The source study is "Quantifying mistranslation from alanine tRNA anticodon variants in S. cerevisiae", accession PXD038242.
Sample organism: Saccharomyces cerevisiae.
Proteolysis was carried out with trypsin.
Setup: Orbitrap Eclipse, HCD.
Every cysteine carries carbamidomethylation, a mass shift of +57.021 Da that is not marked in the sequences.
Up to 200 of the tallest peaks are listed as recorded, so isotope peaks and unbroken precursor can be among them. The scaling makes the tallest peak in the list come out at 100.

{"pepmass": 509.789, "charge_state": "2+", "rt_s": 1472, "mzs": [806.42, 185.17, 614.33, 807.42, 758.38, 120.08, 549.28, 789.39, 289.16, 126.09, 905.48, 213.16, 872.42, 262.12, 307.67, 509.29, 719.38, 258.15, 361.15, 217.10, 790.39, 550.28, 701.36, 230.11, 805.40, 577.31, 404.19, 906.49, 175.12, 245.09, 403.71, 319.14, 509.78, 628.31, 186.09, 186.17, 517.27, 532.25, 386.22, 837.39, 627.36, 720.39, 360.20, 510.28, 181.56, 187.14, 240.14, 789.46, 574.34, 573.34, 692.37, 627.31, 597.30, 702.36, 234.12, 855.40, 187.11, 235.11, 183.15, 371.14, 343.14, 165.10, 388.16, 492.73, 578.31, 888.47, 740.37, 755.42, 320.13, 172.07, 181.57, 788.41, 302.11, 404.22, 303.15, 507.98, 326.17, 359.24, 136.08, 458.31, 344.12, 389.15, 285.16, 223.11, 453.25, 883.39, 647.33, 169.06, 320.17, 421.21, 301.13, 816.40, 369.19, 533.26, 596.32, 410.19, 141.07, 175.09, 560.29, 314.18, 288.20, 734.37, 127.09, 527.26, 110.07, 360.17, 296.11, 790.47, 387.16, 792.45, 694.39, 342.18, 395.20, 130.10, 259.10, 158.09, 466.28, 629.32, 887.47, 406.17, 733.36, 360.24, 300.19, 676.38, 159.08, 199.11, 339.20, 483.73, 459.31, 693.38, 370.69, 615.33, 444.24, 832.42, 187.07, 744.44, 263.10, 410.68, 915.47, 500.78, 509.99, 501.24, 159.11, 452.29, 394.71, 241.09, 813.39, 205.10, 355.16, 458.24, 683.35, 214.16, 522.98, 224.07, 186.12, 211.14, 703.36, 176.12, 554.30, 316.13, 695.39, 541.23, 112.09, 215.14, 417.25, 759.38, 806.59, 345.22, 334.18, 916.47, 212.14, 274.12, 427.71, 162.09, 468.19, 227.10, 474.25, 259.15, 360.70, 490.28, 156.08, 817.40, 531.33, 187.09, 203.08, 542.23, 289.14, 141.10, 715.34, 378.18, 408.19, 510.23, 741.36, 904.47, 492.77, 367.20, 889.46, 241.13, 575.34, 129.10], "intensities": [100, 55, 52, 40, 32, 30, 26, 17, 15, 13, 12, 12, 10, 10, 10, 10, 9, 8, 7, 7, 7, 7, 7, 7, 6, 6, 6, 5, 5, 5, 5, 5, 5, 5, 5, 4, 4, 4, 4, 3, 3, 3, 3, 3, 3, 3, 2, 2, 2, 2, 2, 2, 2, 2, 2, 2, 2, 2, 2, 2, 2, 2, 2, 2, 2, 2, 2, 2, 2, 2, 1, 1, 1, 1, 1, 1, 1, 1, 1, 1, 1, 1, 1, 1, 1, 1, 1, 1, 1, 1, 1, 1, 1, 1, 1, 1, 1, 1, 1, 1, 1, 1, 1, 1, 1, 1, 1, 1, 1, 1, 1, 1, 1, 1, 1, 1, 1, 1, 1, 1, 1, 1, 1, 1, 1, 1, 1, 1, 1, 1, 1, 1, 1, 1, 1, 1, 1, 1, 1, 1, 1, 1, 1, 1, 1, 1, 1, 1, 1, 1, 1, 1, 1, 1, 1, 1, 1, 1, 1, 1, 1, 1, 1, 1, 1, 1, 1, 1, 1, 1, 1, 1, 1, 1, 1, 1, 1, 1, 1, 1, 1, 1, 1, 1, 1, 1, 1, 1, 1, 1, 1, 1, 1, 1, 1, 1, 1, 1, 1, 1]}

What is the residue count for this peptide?
It has 8 residues.

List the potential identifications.
LVSK[Acetyl]YRPN
Probability correct: 0.99

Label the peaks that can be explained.
y6+ 806.42; a2+ 185.17; y6+ M+1 807.42; y4+ 549.28; y6-NH3+ 789.39; K(ac)-NH3 immonium 126.09; y7+ 905.48; b2+ 213.16; y5+ 719.38; int SK[Acetyl] 258.15; y6-NH3+ M+1 790.39; y4+ M+1 550.28; y2+ 230.11; int SK[Acetyl]YR 577.31; y7+ M+1 906.49; y6++ 403.71; a2+ M+1 186.17; y4-NH3+ 532.25; y3+ 386.22; y5+ M+1 720.39; y5++ 360.20; int SK[Acetyl]-H2O 240.14; b6+ 789.46; int VS 187.11; int SK[Acetyl]YR M+1 578.31; y7-NH3+ 888.47; y6-H2O+ 788.41; y6++ M+1 404.22; Y immonium 136.08; y7++ 453.25; int YR 320.17; int SK[Acetyl]Y 421.21; y3-NH3+ 369.19; y4-NH3+ M+1 533.26; K(ac)-NH3 immonium M+1 127.09; b6+ M+1 790.47; y6-NH3++ 395.20; y7-H2O+ 887.47; b3+ 300.19; y7-H2O++ 444.24; p-H2O++ 500.78; int VS-CO 159.11; b4-H2O+ 452.29; y6-H2O++ 394.71; b2+ M+1 214.16; R-NH3 immonium 112.09; int K[Acetyl]Y 334.18; int SK[Acetyl] M+1 259.15; y5++ M+1 360.70; int K[Acetyl]YR 490.28

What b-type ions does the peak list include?
b2, b3 and b6.

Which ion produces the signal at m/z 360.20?
Peak at m/z 360.20, assigned y5++: the last 5 residues (KYRPN), charge 2+.